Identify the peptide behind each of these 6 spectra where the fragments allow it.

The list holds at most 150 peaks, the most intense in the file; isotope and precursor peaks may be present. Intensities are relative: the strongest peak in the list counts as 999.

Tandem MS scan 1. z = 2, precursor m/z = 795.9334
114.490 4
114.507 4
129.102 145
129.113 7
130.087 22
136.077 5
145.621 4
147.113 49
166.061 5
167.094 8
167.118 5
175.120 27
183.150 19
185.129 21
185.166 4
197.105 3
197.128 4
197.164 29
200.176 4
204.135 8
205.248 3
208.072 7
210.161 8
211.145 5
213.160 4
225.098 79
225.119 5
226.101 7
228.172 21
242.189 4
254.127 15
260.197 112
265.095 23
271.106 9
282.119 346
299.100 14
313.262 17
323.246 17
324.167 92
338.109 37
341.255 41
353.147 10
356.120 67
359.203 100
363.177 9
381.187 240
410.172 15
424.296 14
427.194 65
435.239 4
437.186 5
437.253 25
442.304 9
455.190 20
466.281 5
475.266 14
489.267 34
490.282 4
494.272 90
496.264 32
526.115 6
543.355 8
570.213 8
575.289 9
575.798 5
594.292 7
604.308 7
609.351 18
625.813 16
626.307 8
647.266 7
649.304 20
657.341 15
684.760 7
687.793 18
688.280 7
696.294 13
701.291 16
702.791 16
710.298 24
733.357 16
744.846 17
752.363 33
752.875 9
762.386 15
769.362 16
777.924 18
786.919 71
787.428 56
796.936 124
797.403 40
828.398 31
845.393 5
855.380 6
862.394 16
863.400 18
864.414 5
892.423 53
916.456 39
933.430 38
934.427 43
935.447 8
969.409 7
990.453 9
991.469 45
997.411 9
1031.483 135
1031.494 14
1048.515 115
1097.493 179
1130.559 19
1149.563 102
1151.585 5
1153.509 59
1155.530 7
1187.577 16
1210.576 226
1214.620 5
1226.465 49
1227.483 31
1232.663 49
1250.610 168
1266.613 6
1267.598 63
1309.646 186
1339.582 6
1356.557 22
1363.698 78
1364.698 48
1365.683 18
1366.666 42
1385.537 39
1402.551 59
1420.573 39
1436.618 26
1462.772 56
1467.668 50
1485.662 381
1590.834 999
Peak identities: 1250.610 = y12, 1048.515 = y10, 1149.563 = y11, 359.203 = y3, 1363.698 = y13, 786.919 = p-H2O²⁺, 1462.772 = y14, 892.423 = y8, 1232.663 = b12, 1364.698 = y13+i, 341.255 = b3, 496.264 = y4, 175.120 = y1, 228.172 = b2, 609.351 = y5, 313.262 = a3, 323.246 = b3-H2O, 625.813 = y12²⁺, 424.296 = b4-H2O, 1031.494 = y10-NH3, 575.289 = y11²⁺, 442.304 = b4, 210.161 = b2-H2O, 543.355 = b5, 129.113 = imm(R), 211.145 = b2-NH3, 200.176 = a2
Best match: KVLTTGVN[-17.0265]GELHPSR [70%]; or none of these [30%]

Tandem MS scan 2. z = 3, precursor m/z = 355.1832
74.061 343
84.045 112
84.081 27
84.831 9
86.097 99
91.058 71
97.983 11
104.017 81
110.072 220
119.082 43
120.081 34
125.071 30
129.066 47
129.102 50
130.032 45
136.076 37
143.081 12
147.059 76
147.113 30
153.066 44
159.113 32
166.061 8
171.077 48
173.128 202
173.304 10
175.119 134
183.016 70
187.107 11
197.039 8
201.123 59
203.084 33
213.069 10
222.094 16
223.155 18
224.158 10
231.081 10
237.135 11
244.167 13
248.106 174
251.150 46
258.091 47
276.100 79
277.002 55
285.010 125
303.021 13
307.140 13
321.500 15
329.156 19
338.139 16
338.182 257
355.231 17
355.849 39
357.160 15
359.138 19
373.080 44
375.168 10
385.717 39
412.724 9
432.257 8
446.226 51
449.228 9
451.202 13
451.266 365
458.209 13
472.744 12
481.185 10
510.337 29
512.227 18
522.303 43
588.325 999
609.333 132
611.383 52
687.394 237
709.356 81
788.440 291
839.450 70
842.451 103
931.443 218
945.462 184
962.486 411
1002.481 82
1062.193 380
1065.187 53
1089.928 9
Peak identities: 588.325 = y4, 962.486 = y7, 451.266 = y3, 74.061 = a1, 788.440 = y6, 338.182 = y2, 687.394 = y5, 110.072 = imm(H), 173.128 = internal TV-CO, 945.462 = y7-NH3, 248.106 = a2, 175.119 = y1, 86.097 = imm(L/I), 276.100 = b2, 201.123 = internal TV, 258.091 = b2-H2O, 251.150 = internal HI, 385.717 = y6-H2O²⁺, 136.076 = imm(Y), 359.138 = b3-H2O, 223.155 = internal HI-CO, 512.227 = internal C[+71.0371]TVH, 357.160 = internal C[+71.0371]TV-H2O, 321.500 = y7³⁺, 458.209 = b4-H2O, 307.140 = b5²⁺, 472.744 = y7-H2O²⁺, 237.135 = internal VH, 375.168 = internal C[+71.0371]TV
Best match: TC[+71.0371]TVHIYR [70%]; or none of these [30%]

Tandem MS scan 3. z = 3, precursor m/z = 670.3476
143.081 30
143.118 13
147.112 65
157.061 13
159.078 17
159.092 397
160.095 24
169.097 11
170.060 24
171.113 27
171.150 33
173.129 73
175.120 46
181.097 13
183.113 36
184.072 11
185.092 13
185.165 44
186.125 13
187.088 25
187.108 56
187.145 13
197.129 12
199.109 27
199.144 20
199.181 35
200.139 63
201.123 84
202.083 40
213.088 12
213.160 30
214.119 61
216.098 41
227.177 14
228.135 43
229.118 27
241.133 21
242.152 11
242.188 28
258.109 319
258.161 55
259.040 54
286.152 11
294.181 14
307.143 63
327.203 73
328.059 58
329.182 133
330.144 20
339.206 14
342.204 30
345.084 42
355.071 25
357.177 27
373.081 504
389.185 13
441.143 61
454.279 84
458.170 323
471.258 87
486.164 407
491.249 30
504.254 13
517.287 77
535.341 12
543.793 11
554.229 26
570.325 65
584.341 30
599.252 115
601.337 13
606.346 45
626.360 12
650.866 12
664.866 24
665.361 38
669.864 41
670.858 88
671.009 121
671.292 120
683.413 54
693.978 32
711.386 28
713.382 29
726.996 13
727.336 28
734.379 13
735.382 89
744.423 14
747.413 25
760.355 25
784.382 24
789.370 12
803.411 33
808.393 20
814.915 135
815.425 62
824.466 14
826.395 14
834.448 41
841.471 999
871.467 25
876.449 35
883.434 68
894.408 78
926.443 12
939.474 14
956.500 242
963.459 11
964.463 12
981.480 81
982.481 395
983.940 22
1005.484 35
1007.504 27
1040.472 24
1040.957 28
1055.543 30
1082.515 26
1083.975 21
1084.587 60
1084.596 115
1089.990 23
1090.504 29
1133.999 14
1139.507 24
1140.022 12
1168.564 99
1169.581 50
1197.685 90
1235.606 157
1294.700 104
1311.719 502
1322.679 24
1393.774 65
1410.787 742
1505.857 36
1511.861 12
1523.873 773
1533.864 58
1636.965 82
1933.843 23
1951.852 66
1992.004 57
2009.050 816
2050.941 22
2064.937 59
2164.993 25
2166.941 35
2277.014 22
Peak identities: 841.471 = y7, 1523.873 = y13, 1410.787 = y12, 373.081 = b3, 1311.719 = y11, 486.164 = b4, 458.170 = a4, 956.500 = y8, 599.252 = b5, 1084.596 = y9, 1294.700 = y11-NH3, 1168.564 = b10, 1197.685 = y10, 471.258 = internal NLKD, 1636.965 = y14, 517.287 = y4, 327.203 = internal LVN, 1393.774 = y12-NH3, 147.112 = y1, 307.143 = y2, 200.139 = internal NL-CO, 214.119 = internal VN, 259.040 = b2, 185.165 = internal LV-CO, 228.135 = internal NL, 345.084 = a3, 1505.857 = y13-H2O, 199.181 = internal LL-CO, 213.160 = internal LV, 584.341 = y15³⁺, 242.188 = internal LK, 355.071 = b3-H2O, 744.423 = y6, 939.474 = y8-NH3, 227.177 = internal LL, 186.125 = internal VN-CO, 185.092 = internal DP-CO, 213.088 = internal DP, 169.097 = internal PA
Best match: C[+39.9949]DNLLVNLKDPARPIC[+57.0215]K [75%]; or none of these [25%]

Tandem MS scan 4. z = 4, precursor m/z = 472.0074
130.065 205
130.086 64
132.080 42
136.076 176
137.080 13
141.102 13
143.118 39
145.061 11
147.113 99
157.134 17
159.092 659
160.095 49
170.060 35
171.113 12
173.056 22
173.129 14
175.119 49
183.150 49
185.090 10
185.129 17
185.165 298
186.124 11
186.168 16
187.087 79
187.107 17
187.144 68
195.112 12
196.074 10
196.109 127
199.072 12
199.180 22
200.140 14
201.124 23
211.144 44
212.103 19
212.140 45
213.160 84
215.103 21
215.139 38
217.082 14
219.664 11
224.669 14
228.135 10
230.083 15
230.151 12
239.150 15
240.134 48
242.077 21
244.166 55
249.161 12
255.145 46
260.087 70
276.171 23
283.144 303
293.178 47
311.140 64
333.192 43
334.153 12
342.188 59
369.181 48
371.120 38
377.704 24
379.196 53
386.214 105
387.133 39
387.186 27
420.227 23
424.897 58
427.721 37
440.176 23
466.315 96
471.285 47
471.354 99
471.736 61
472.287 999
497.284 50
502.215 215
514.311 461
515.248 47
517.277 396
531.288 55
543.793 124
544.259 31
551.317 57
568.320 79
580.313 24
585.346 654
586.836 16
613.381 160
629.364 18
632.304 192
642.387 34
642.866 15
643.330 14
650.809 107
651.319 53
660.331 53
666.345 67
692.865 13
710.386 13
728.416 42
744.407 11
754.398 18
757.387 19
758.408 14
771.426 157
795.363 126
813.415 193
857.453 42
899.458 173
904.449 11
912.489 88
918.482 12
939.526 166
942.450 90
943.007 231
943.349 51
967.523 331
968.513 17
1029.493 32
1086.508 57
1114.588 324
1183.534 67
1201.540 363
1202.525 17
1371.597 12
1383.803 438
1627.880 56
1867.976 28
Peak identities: 159.092 = imm(W), 585.346 = y5, 514.311 = y4, 1383.803 = y11, 967.523 = b8, 1114.588 = b9, 943.007 = p²⁺, 502.215 = b4, 939.526 = a8, 771.426 = y6, 386.214 = y6²⁺, 147.113 = y1, 466.315 = internal VRPI, 568.320 = y5-NH3, 130.086 = y1-NH3, 342.188 = internal ANR, 1627.880 = y13, 244.166 = y2, 379.196 = b6²⁺, 497.284 = y4-NH3, 160.095 = imm(W)+i, 183.150 = internal PI-CO, 240.134 = b2-H2O, 369.181 = b3-H2O, 293.178 = y5²⁺, 211.144 = internal PI, 427.721 = b7²⁺, 387.186 = b3, 580.313 = b14³⁺, 377.704 = y6-NH3²⁺, 215.103 = internal DV, 757.387 = b6, 754.398 = y6-NH3, 187.107 = internal DV-CO, 642.866 = y10²⁺, 230.151 = a2, 334.153 = internal FW, 918.482 = y7, 185.090 = b3-H2O²⁺
Best match: [+27.9949]-TKEDVRPIFWANRPK [85%]; or none of these [15%]

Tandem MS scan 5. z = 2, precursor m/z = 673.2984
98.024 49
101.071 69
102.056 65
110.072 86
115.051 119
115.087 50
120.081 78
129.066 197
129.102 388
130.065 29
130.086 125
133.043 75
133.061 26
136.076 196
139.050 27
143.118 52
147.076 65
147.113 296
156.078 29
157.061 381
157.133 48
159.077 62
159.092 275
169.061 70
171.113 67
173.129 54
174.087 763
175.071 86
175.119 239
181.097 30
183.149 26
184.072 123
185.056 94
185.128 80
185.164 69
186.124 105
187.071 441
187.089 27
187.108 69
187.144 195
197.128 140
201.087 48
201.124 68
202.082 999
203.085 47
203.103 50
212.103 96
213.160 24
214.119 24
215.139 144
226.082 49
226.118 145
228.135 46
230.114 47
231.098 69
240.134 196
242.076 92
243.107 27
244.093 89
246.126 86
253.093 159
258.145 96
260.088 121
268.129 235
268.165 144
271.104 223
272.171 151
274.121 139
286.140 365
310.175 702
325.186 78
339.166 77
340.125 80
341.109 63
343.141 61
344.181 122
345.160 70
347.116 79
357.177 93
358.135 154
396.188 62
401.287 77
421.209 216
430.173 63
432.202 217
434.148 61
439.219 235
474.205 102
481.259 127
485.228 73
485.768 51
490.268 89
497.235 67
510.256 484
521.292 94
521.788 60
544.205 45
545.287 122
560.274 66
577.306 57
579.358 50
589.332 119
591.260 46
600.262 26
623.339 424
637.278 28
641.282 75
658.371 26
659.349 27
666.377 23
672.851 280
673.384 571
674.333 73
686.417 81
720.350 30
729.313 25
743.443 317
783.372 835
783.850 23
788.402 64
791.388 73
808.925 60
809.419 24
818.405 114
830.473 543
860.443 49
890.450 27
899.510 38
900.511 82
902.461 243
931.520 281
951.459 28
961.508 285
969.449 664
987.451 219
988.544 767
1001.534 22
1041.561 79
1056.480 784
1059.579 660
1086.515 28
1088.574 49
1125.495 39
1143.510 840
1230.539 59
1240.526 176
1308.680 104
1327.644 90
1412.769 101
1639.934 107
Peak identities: 202.082 = b2, 1143.510 = y9, 783.372 = y6, 1056.480 = y8, 174.087 = a2, 310.175 = y2, 969.449 = y7, 510.256 = y4, 623.339 = y5, 129.102 = y1-H2O, 157.061 = internal SS-H2O, 147.113 = y1, 159.092 = imm(W), 439.219 = y3, 271.104 = b3-H2O, 421.209 = y3-H2O, 136.076 = imm(Y), 358.135 = b4-H2O, 274.121 = internal SW, 130.086 = y1-NH3, 184.072 = b2-H2O, 185.056 = b2-NH3, 246.126 = internal SW-CO, 175.071 = internal SS, 185.128 = internal LA, 347.116 = internal WC[+57.0215], 133.043 = imm(C(cam)), 485.228 = y7²⁺, 345.160 = internal C[+57.0215]LA, 102.056 = imm(E), 147.076 = internal SS-CO, 434.148 = internal SWC[+57.0215], 1230.539 = y10, 157.133 = internal LA-CO, 201.087 = internal AE, 203.085 = b2+i, 1125.495 = y9-H2O
Best match: NSSSWC[+57.0215]LAEYK selected as M+1 [99%]

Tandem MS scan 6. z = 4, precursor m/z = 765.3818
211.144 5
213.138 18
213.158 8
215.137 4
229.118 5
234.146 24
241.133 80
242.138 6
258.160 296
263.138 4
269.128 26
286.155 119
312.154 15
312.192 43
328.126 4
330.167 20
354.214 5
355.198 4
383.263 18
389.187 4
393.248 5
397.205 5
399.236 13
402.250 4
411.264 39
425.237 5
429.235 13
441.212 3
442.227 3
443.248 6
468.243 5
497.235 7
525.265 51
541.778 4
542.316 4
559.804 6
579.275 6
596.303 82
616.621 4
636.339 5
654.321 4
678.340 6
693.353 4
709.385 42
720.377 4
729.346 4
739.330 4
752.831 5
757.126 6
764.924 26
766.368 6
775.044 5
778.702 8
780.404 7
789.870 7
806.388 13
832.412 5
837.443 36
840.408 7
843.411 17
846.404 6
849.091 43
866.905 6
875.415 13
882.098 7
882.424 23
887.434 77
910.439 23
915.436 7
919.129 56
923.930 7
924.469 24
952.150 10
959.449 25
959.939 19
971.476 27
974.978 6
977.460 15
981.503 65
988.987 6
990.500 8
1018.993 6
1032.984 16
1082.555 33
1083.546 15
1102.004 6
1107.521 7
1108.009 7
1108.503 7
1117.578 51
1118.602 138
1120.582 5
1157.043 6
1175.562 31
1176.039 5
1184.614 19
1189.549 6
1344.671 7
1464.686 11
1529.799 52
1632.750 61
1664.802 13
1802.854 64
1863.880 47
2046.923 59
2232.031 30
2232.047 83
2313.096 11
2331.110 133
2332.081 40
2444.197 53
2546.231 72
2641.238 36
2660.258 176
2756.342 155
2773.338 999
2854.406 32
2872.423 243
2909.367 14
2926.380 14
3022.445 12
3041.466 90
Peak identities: 2773.338 = y28, 258.160 = a2, 2872.423 = y29, 2660.258 = y27, 2756.342 = y28-NH3, 2331.110 = y24, 286.155 = b2, 2232.047 = y23, 596.303 = y6, 887.434 = y27³⁺, 981.503 = y11, 1802.854 = y19, 1632.750 = y17, 2046.923 = y21, 2444.197 = y25, 525.265 = y5, 1863.880 = b17, 849.091 = y26³⁺, 709.385 = y7, 2332.081 = b23-H2O, 837.443 = y9, 1082.555 = y12, 2854.406 = y29-H2O, 1175.562 = b23²⁺, 959.449 = y20²⁺, 234.146 = y2, 924.469 = y10, 330.167 = internal IDT, 312.154 = internal IDT-H2O, 429.235 = internal VIDT, 399.236 = b3, 875.415 = b16²⁺, 2313.096 = y24-H2O, 213.158 = internal VI, 923.930 = b17-NH3²⁺, 1107.521 = y23-H2O²⁺, 443.248 = internal IDTI, 1157.043 = y24-H2O²⁺, 866.905 = b16-NH3²⁺, 988.987 = b18²⁺, 579.275 = y6-NH3, 397.205 = y3, 229.118 = internal ID, 468.243 = y4, 541.778 = y12²⁺, 263.138 = y5²⁺, 215.137 = internal TI, 355.198 = y7²⁺
Best match: WVIDTIVGKEDGIGVENLTGSGAIAGAYSK with a calcium ion in place of two protons (+37.947 Da) (unlocalised) [90%]

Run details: The sample was sourced from Arabidopsis thaliana. enzyme=trypsin. The peptides were measured on Q Exactive HF. Processing: isotope clusters collapsed and converted to charge 1; other peaks left as measured.